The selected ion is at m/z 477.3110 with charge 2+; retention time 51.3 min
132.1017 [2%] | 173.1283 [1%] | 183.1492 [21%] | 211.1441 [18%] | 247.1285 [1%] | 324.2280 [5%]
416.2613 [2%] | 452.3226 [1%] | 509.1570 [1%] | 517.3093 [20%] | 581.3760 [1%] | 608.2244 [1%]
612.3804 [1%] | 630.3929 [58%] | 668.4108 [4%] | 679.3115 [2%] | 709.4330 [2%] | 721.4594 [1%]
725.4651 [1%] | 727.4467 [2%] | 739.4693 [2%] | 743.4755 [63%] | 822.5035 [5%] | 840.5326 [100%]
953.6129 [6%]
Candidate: LPLLTQRL (prob. 0.65); LPLLTRAGL (prob. 0.20)
The fragments do not clearly separate these candidates.
Assigned peaks (top candidate): [(132.1017, "y1"), (183.1492, "a2"), (211.1441, "b2"), (324.2280, "b3"), (416.2613, "y3"), (517.3093, "y4"), (612.3804, "y5-18"), (630.3929, "y5"), (709.4330, "internal PLLTQR"), (725.4651, "y6-18"), (743.4755, "y6"), (840.5326, "y7"), (953.6129, "parent")]

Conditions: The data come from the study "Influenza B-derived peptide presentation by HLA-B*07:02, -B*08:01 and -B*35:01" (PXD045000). This sample is of Homo sapiens origin. A protease was not used on the sample before the peptides were measured. The peptides were measured on Q Exactive.